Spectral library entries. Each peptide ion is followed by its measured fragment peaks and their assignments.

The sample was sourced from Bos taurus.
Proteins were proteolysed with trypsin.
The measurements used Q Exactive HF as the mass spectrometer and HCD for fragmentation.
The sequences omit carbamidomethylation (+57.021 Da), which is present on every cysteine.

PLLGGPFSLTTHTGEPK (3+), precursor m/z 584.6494
- picco 1071.528: 196
- picco 1070.547: 530 y10
- picco 983.518: 258 y9
- picco 870.435: 624 y8
- picco 771.408: 212 y15(2+)
- picco 769.388: 396 y7
- picco 675.358: 167
- picco 668.341: 224 y6
- picco 531.279: 234 y5
- picco 526.224: 148
- picco 496.256: 156
- picco 438.273: 319 b5
- picco 372.224: 10000
- picco 372.182: 134
- picco 372.168: 131
- picco 354.213: 378
- picco 341.218: 306 int. LLGG
- picco 331.176: 150
- picco 325.193: 236
- picco 324.229: 197 b3
- picco 304.148: 230
- picco 304.109: 529
- picco 298.403: 123
- picco 278.152: 170
- picco 275.171: 211
- picco 244.166: 1812 y2
- picco 244.135: 177
- picco 226.935: 135
- picco 226.155: 272 y2-H2O
- picco 226.119: 739
- picco 218.151: 201
- picco 217.134: 301
- picco 216.232: 1409
- picco 213.160: 186
- picco 212.102: 200 int. GGP
- picco 211.144: 1609 b2
- picco 199.180: 189
- picco 185.165: 249
- picco 183.149: 2778 a2
- picco 173.129: 168
- picco 169.134: 147
- picco 159.091: 142
- picco 155.082: 332
- picco 147.113: 429 y1
- picco 144.286: 116
- picco 142.732: 131
Est. probability: 99%

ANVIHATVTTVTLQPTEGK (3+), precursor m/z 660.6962
- picco 1189.546: 489
- picco 1078.523: 6650
- picco 1077.515: 2939
- picco 1076.514: 1033
- picco 1074.569: 728
- picco 1060.502: 377
- picco 990.529: 831 b10-H2O
- picco 972.525: 658 y9
- picco 965.439: 5400
- picco 964.436: 4211
- picco 963.437: 1973
- picco 962.431: 521
- picco 946.428: 346
- picco 889.488: 352 b9-H2O
- picco 873.470: 1648 y8
- picco 806.446: 544 b8
- picco 788.440: 692 b8-H2O
- picco 780.377: 394
- picco 778.357: 2656
- picco 777.348: 2073
- picco 776.352: 532
- picco 772.418: 712 y7
- picco 760.368: 357
- picco 753.315: 941
- picco 707.380: 400 b7
- picco 663.331: 1886
- picco 643.328: 386
- picco 642.310: 1366 y6-NH3
- picco 641.322: 443 y6-H2O
- picco 623.314: 622
- picco 614.294: 514
- picco 594.790: 498
- picco 562.282: 444
- picco 561.286: 626
- picco 560.276: 421
- picco 531.277: 3667 y5
- picco 525.210: 487
- picco 513.259: 385 y5-H2O
- picco 489.241: 679
- picco 434.224: 420 y4
- picco 355.234: 1154
- picco 333.174: 385 y3
- picco 315.168: 396 y3-H2O
- picco 304.122: 861
- picco 300.171: 416
- picco 272.173: 388
- picco 251.151: 541
- picco 246.157: 688
- picco 242.150: 10000
- picco 225.123: 1956
- picco 219.149: 1104
- picco 216.768: 494
- picco 216.742: 1925
- picco 215.138: 354
- picco 214.155: 587
- picco 208.097: 410
- picco 204.134: 548 y2
- picco 201.122: 521
- picco 187.144: 555
- picco 186.087: 497 b2
- picco 175.119: 1180
- picco 147.112: 585 y1
- picco 143.118: 420
- picco 141.102: 411
Est. probability: 99%

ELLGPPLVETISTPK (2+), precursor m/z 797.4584
- picco 1238.695: 4479 y12
- picco 1182.682: 2571
- picco 1181.664: 6983 y11
- picco 1084.614: 3881 y10
- picco 1066.556: 3745
- picco 938.500: 2274
- picco 936.514: 1867
- picco 874.486: 3208 y8
- picco 833.465: 1862
- picco 775.410: 2050 y7
- picco 691.811: 2064
- picco 691.693: 1987
- picco 591.344: 6499 y11(2+)
- picco 576.315: 2286
- picco 430.444: 1662
- picco 338.207: 2072 b3-H2O
- picco 315.988: 1494
- picco 312.191: 2085
- picco 304.137: 7140
- picco 304.095: 4610
- picco 256.955: 1945
- picco 254.628: 1556
- picco 244.166: 3300 y2
- picco 243.135: 10000 b2
- picco 215.140: 9373 a2
- picco 201.086: 2468
- picco 197.129: 2470
- picco 192.192: 1575
- picco 187.144: 2066
- picco 186.124: 2151
- picco 175.120: 1902
- picco 167.117: 1541
- picco 159.092: 4354
- picco 155.081: 2864 int. GP
- picco 147.113: 3808 y1
Est. probability: 99%